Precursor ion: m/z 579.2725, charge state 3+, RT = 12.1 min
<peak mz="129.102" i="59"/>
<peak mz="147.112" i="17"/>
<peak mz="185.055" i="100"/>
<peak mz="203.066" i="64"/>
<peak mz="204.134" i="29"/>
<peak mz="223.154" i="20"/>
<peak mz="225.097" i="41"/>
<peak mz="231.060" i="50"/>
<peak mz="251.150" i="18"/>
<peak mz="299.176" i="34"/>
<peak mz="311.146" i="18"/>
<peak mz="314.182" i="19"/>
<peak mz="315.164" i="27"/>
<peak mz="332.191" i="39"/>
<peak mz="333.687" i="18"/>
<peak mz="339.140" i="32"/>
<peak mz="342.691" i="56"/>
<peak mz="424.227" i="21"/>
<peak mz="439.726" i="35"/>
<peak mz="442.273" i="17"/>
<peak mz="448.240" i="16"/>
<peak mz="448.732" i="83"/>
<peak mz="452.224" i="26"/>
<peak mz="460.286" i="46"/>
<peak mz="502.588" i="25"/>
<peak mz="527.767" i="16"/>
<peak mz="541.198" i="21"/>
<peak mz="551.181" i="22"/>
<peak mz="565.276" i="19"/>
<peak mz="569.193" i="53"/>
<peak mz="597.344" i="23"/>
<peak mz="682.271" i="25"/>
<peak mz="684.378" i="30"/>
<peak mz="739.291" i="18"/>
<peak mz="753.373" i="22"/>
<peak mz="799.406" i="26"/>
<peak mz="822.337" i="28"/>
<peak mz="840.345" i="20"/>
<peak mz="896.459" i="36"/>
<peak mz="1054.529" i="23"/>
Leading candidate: DDGGSHIGTPN(deam)SHKQGK
Reliability: 0.99
Lower-ranked matches: none found
Molecular formula: C70H110N24O28 | Monoisotopic mass: 1734.7921 Da | Error: +2.0 ppm | Share of listed intensity explained: 85% | Bonds covered: 12 of 16 | Precursor neutral mass: 1734.796 Da
Interpreted peaks:
y1-H2O: 129.102
y1: 147.112
a2: 203.066
y2: 204.134
internal-HI-CO: 223.154
internal-SH: 225.097
b2: 231.060
internal-HI: 251.150
y5^2: 299.176
y3-H2O: 314.182
y3-NH3: 315.164
y3: 332.191
y6-H2O^2: 333.687
internal-GGSH: 339.140
y6^2: 342.691
y8-H2O^2: 439.726
y4-H2O: 442.273
y8^2: 448.732
y4: 460.286
y15^3: 502.588
y10^2: 527.767
a6: 541.198
b6-H2O: 551.181
b6: 569.193
y5: 597.344
b7: 682.271
y6: 684.378
b8: 739.291
y15^2: 753.373
y7: 799.406
b9-H2O: 822.337
b9: 840.345
y8: 896.459
y10: 1054.529

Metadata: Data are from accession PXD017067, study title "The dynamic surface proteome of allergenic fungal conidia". Conditions of this sample: material: resting conidia. Cleavage enzyme: trypsin. The instrument was Q Exactive.